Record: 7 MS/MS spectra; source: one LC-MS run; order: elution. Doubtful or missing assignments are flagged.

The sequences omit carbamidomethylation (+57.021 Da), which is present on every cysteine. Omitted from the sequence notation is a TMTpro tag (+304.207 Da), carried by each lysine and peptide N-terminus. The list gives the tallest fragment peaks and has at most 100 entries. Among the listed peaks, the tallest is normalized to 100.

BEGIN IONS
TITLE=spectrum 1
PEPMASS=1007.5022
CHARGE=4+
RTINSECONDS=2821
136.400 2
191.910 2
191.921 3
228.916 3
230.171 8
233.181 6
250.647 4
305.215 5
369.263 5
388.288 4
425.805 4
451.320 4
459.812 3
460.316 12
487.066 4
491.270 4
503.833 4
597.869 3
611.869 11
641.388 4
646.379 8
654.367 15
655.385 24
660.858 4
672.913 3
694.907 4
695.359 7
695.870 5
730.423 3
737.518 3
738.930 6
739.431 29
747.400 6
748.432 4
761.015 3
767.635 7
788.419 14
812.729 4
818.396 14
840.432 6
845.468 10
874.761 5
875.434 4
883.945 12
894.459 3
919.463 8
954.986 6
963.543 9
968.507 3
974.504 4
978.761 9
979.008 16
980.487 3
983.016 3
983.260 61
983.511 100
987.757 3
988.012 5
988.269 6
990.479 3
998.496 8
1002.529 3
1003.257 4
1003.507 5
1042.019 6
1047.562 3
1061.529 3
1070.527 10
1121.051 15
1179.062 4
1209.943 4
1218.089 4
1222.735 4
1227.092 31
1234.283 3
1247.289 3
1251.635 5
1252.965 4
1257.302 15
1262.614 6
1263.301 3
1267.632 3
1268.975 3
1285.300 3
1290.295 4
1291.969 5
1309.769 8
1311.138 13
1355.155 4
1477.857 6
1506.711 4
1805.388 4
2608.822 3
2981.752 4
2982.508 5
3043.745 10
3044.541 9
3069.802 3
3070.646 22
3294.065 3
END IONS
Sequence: KLS[Phospho]SSESPAPDTGSSAASGEADTSRPGTQQK (probable) / KLSS[Phospho]SESPAPDTGSSAASGEADTSRPGTQQK (unlikely)
The fragments leave the site open.
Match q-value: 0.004; Species: Mus musculus; Neutral mass: 4025.980 Da
Peaks accounted for for the leading candidate:
mz,ion
739.431,b9-H3PO4++
655.385,b7-H3PO4++
788.419,b9++
460.316,b3-H3PO4++
611.869,b6-H3PO4++
845.468,b11-H3PO4++
1309.769,b7-H3PO4
1477.857,b9-H3PO4
305.215,cleaved tag
1003.507,parent-NH3++++ M+1
369.263,b1++
451.320,y1
503.833,b4-H3PO4++
1222.735,b6-H3PO4
1218.089,y22-NH3++
425.805,b2++
1003.257,parent-NH3++++
660.858,b6++
894.459,b11++
983.016,parent-H3PO4++++
737.518,b1
1061.529,y19-NH3++

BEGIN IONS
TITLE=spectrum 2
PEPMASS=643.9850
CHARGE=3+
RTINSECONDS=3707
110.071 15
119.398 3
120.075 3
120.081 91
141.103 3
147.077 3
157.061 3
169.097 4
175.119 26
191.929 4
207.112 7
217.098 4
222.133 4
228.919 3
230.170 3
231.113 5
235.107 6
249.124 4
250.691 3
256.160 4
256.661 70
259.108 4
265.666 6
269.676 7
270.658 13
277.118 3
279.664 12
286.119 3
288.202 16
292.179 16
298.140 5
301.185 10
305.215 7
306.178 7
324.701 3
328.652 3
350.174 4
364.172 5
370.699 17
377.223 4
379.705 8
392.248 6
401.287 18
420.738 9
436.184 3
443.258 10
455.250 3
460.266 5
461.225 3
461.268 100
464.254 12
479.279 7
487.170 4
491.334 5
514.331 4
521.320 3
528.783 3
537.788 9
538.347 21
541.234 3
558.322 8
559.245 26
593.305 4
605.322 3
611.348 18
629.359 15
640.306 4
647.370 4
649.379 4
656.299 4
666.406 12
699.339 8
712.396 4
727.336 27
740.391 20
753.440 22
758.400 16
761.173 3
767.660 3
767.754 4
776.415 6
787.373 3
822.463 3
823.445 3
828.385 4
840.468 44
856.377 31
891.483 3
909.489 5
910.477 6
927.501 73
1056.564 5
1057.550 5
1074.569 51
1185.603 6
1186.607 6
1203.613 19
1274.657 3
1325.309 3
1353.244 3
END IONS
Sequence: SS[Phospho]PAEFSSSQHLLR (confident)
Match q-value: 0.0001; Species: Mus musculus; Neutral mass: 1928.933 Da
Peaks accounted for:
mz,ion
461.268,b2-H3PO4
120.081,imm(F)
927.501,y8
1074.569,y9
840.468,y7
856.377,b5
727.336,b4
559.245,b2
175.119,y1
753.440,y6
538.347,y4
1203.613,y10
401.287,y3
758.400,b5-H3PO4
288.202,y2
629.359,b4-H3PO4
110.071,imm(H)
666.406,y5
464.254,y8++
420.738,y7++
537.788,y9++
558.322,b3-H3PO4
699.339,a4
207.112,FS-CO internal
305.215,cleaved tag
269.676,y4++
1186.607,y10-H2O M+1
1185.603,y10-H2O
392.248,b1
235.107,FS internal
910.477,y8-NH3
1057.550,y9-NH3
298.140,PAE internal
909.489,y8-H2O
1056.564,y9-H2O
649.379,y5-NH3
259.108,EF-H2O internal
249.124,EF-CO internal
169.097,PA internal
656.299,b3
377.223,y6++
593.305,y10-H2O++
217.098,FS-H2O internal
828.385,a5
277.118,EF internal
528.783,y9-H2O++
823.445,y7-NH3
541.234,b2-H2O
521.320,y4-NH3
1274.657,y11
141.103,PA-CO internal
822.463,y7-H2O
455.250,y8-H2O++

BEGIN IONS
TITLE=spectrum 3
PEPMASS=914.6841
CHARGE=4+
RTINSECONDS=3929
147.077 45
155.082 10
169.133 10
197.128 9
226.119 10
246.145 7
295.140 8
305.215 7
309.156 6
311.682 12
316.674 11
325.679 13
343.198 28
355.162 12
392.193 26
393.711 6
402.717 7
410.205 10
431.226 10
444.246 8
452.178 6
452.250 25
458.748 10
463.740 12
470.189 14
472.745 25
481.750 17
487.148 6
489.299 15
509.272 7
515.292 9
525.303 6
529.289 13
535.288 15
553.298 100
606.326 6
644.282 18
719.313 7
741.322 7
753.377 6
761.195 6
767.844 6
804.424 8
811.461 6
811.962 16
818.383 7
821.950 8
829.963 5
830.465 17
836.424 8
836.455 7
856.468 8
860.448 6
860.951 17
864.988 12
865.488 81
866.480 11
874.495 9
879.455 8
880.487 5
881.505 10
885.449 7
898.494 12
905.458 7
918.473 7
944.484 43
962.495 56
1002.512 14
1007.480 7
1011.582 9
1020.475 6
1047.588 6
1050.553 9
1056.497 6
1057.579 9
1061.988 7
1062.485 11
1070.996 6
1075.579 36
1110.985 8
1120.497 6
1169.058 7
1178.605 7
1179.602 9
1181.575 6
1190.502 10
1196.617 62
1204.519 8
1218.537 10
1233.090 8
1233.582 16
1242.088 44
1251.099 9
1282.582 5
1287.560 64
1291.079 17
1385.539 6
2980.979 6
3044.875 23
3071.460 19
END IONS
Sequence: M[Oxidation]TPPGGTLPGAEDVYGGSRDT[Phospho]PPHHGVQTPVQ (possible) / M[Oxidation]TPPGGTLPGAEDVYGGS[Phospho]RDTPPHHGVQTPVQ (unlikely)
The fragments leave the site open.
Species: Mus musculus; Neutral mass: 3654.707 Da
Peaks accounted for for the leading candidate:
mz,ion
553.298,b2
1196.617,y11
962.495,b7
147.077,y1
1242.088,y24-H3PO4++
944.484,b7-H2O
1075.579,b8
343.198,y3
452.250,b1
1291.079,y24++
489.299,b2-CH4SO
535.288,b2-H2O
470.189,PGAED internal
1002.512,y9
898.494,b7-CH4SO
355.162,PGAE internal
226.119,PGA internal
410.205,PPGGT internal
1011.582,b8-CH4SO
1179.602,y11-NH3
804.424,b5
444.246,y4
1178.605,y11-H2O
305.215,cleaved tag
246.145,y2
1181.575,b21-H3PO4++
525.303,a2
309.156,PPGG internal
1047.588,a8
1056.497,y19++

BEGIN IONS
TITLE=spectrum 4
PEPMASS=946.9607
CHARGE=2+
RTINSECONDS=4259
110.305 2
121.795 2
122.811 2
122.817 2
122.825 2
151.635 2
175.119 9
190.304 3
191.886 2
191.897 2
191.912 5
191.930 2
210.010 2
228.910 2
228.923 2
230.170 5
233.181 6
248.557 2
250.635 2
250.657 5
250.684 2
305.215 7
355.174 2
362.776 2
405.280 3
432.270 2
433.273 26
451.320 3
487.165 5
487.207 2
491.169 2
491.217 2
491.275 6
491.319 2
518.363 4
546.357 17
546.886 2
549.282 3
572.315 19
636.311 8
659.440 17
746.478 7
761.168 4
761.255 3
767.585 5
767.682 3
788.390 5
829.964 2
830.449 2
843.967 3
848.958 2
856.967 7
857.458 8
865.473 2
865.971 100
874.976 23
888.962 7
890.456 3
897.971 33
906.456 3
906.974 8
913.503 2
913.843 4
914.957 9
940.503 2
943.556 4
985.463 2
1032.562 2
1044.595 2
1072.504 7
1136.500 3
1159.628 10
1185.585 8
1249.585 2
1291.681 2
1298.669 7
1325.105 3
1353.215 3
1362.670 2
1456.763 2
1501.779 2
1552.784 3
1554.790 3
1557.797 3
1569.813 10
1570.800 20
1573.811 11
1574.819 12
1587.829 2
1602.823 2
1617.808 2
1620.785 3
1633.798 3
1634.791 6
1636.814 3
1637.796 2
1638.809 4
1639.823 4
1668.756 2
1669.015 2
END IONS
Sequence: QILSQS[Phospho]TDSLNM[Oxidation]R (probable) / QILSQST[Phospho]DSLNM[Oxidation]R (unlikely)
The fragments leave the site open.
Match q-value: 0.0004; Species: Mus musculus; Neutral mass: 1891.907 Da
Peaks accounted for for the leading candidate:
mz,ion
897.971,parent-H3PO4++
433.273,b1
572.315,y5-CH4SO
546.357,b2
659.440,b3
1159.628,b8-H3PO4
914.957,parent-CH4SO++
175.119,y1
636.311,y5
746.478,b4
305.215,cleaved tag
788.390,y7-CH4SO
518.363,a2
943.556,b6-H3PO4
1136.500,y10-H3PO4
405.280,a1
549.282,y4
1362.670,y12-H3PO4
1249.585,y11-H3PO4
1044.595,b7-H3PO4

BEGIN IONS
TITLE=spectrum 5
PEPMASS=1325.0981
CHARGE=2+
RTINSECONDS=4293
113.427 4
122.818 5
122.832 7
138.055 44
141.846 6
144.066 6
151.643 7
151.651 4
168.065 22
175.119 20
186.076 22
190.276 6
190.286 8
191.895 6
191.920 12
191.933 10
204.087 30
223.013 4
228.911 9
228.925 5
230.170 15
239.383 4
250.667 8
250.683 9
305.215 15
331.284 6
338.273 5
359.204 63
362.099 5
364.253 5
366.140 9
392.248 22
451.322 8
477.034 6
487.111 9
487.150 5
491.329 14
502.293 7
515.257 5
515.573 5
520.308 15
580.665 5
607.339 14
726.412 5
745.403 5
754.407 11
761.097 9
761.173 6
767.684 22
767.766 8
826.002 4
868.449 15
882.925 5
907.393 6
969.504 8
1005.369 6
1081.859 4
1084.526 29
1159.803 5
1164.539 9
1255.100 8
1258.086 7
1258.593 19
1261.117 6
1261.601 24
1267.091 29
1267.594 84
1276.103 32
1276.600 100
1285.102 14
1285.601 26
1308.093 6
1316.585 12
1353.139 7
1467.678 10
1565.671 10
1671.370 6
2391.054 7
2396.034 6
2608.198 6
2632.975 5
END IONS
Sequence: SQSFNTDTTTSGISSMSSS[Phospho]PSR (probable) / SQSFNTDTTTSGISSMSS[Phospho]SPSR (unlikely)
The fragments leave the site open.
Species: Mus musculus; Neutral mass: 2648.182 Da
Peaks accounted for for the leading candidate:
mz,ion
359.204,y3
1276.103,parent-H3PO4++
1084.526,b7
392.248,b1
175.119,y1
305.215,cleaved tag
520.308,b2
868.449,b5
607.339,b3
1316.585,parent-NH3++
754.407,b4
1467.678,y15-H3PO4
1164.539,y12-H3PO4
969.504,b6
502.293,b2-H2O
907.393,y9-H3PO4
1005.369,y9
515.257,y5-H3PO4
726.412,a4
364.253,a1

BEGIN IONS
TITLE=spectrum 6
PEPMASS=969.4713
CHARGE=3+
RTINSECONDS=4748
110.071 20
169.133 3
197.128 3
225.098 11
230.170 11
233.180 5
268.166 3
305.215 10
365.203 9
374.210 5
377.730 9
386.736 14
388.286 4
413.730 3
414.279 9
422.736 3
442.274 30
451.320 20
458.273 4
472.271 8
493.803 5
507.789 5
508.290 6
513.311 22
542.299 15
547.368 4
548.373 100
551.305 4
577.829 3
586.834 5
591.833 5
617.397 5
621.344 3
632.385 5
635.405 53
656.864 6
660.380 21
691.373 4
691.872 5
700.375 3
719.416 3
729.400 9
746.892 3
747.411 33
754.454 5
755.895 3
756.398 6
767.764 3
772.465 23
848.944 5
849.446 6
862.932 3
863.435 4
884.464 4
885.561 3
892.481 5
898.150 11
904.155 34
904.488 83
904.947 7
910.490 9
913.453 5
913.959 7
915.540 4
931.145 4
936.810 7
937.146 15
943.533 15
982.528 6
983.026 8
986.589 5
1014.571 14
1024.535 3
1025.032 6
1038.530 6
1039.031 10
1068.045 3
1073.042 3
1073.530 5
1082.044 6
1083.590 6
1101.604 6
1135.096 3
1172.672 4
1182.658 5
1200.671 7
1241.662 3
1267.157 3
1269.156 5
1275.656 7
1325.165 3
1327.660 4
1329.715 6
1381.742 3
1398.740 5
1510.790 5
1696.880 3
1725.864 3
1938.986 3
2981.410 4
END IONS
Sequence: HAFSPVASVES[Phospho]AS[Phospho]GETLHSPK (confident)
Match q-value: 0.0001; Species: Mus musculus; Neutral mass: 2905.392 Da
Peaks accounted for:
mz,ion
548.373,y2
635.405,y3
747.411,b4
442.274,b1
772.465,y4
513.311,b2
660.380,b3
451.320,y1
110.071,imm(H)
542.299,b8-H2O++
943.533,b6
937.146,parent-H3PO4+++ M+1
1014.571,b7
386.736,y4++
225.098,HS internal
305.215,cleaved tag
414.279,a1
365.203,b4-H2O++
729.400,b4-H2O
377.730,y4-H2O++
472.271,b6++
936.810,parent-H3PO4+++
1200.671,b9
1101.604,b8
1329.715,b10
656.864,y10-H3PO4++
1083.590,b8-H2O
508.290,b7++ M+1
591.833,b9-H2O++
493.803,y6++
374.210,b4++
1182.658,b9-H2O
986.589,y6
617.397,y3-H2O
632.385,a3
507.789,b7++
586.834,y8++
754.454,y4-H2O
1398.740,b11-H3PO4
551.305,b8++
915.540,a6
1172.672,a9
413.730,b5-H2O++
719.416,a4
621.344,y9-H3PO4++
577.829,y8-H2O++
422.736,b5++
197.128,PV internal
169.133,PV-CO internal
268.166,PVA internal

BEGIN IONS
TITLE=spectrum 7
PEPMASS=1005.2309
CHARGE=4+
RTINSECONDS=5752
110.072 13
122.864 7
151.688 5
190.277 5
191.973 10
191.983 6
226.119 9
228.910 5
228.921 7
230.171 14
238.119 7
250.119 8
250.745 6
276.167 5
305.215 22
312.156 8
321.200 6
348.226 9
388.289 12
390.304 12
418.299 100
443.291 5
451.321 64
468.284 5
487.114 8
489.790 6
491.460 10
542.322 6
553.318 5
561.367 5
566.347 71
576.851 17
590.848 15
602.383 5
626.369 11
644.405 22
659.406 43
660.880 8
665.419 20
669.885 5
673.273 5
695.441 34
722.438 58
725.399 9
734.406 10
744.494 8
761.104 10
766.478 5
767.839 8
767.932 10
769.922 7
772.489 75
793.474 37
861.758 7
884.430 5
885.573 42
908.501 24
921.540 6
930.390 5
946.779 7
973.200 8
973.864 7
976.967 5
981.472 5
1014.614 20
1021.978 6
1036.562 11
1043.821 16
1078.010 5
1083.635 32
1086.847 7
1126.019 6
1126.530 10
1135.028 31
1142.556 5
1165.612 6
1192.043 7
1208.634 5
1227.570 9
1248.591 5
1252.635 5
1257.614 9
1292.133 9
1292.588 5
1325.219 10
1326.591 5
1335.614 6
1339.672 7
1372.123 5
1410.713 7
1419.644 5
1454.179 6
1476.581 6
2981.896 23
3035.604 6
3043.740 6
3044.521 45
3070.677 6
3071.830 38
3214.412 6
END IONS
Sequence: IPSGILES[Phospho]PASEANPEGHNHWASSEQDAGVDK (confident)
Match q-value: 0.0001; Species: Mus musculus; Neutral mass: 4016.894 Da
Peaks accounted for:
mz,ion
418.299,b1
772.489,b5
566.347,y2
451.321,y1
722.438,y4
659.406,b4
885.573,b6
793.474,y5
1083.635,b8-H3PO4
908.501,y6
305.215,cleaved tag
665.419,y3
1014.614,b7
110.072,imm(H)
390.304,a1
1036.562,y7
1126.530,y18-NH3++ M+1
744.494,a5
1339.672,y10
1410.713,y11
1165.612,y8
1126.019,y18-NH3++
468.284,PSGIL internal
1252.635,y9
1326.591,y22-NH3++
602.383,b3

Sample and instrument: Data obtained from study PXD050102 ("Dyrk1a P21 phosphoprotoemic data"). The material is from Mus musculus. The study characterises knock-in mice carrying a human autism-linked Dyrk1a frameshift mutation (I48K) and tests whether early chronic lithium treatment rescues their phenotypes. Whole-brain phospho-proteomes were compared between wild-type and mutant mice, vehicle- or lithium-treated, at postnatal day 21. Only two fraction runs are deposited, so each run likely holds several conditions. Experimental condition: material: whole brain; time: postnatal day 21; extract: phosphopeptide immunoaffinity enrichment. Enzyme used for proteolysis: trypsin. The mass spectrometer used was Orbitrap Fusion, with HCD as the fragmentation method.